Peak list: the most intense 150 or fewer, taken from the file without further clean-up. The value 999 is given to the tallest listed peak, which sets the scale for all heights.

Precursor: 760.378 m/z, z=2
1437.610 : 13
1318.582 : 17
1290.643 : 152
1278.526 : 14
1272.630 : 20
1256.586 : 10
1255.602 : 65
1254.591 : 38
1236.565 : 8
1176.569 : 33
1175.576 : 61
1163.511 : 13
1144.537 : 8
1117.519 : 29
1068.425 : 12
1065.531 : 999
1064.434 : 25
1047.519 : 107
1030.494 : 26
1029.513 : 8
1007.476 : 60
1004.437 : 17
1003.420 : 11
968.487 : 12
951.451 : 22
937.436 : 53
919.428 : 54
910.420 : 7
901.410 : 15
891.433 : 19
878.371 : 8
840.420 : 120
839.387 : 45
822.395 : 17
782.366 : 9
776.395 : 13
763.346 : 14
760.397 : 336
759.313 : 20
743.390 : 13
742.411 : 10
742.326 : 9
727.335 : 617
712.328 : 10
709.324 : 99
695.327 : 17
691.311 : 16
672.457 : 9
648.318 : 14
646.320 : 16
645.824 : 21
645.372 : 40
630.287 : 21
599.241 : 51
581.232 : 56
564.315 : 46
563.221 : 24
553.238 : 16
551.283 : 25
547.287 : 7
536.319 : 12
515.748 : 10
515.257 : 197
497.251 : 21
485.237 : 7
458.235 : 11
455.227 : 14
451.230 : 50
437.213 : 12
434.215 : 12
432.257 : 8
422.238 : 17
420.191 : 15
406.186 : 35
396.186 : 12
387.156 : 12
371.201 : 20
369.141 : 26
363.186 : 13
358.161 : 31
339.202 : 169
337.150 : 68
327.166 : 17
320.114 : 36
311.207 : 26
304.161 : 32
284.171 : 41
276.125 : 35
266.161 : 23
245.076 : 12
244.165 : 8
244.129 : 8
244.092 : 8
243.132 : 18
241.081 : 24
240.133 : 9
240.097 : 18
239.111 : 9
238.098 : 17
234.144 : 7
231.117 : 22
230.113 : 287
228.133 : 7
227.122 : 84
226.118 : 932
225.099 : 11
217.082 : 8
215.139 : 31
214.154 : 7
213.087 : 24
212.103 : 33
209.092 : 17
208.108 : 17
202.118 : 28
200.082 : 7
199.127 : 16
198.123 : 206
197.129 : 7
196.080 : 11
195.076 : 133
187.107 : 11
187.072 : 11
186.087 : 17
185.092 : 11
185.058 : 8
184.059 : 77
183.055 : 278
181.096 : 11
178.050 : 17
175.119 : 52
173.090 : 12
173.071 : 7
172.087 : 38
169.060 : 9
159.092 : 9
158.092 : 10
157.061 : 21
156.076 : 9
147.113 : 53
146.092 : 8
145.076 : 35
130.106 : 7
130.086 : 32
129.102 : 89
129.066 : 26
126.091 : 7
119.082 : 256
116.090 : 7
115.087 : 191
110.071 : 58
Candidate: TQPQPQIPDGSSHK (firm, 99%)
PTMs: none | Monoisotopic mass: 1518.7427 Da | Protein match: NADH dehydrogenase [ubiquinone] 1 alpha subcomplex subunit 7 (LOC118274545, A0A2H1V8C9) | Protein positions: 41-54 | Organism: Spodoptera frugiperda | Measured neutral mass: 1518.741 Da | Order not shown by the fragments: T1-Q2
What each peak is:
110.071 H immonium
129.102 y1-H2O
130.086 y1-NH3
130.106 y1-H2O iso1
147.113 y1
198.123 int QP-CO
199.127 int QP-CO iso1
202.118 a2
212.103 b2-H2O
213.087 b2-NH3
225.099 int SH
226.118 int QP
227.122 int QP iso1
230.113 b2
231.117 b2 iso1
266.161 y2-H2O
284.171 y2
327.166 b3
339.202 int PQI
371.201 y3
437.213 b4-H2O
451.230 int QPQP
455.227 b4
458.235 y4
497.251 y5-H2O
515.257 y5
551.283 int PQIPD
564.315 int PQPQI
581.232 int PDGSSH
630.287 y6
645.824 y12²⁺
709.324 y7-H2O
727.335 y7
776.395 b7-NH3
840.420 y8
951.451 y9-NH3
968.487 y9
1047.519 y10-H2O
1065.531 y10
1175.576 y11-H2O
1176.569 y11-H2O iso1
1272.630 y12-H2O
1290.643 y12

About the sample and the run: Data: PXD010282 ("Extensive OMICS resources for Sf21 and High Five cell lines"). Organisms in this study: Spodoptera frugiperda and Trichoplusia ni. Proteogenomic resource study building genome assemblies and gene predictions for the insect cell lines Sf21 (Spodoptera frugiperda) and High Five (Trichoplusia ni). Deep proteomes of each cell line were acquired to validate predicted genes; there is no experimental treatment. Conditions of this sample: strain: Sf21; material: cells; extract: tryptic peptides, high pH reversed-phase prefractionated; method: MaxQuant Andromeda peak list, HCD FTMS. The digest was prepared with trypsin. Processing: isotope clusters collapsed and converted to charge 1; other peaks left as measured.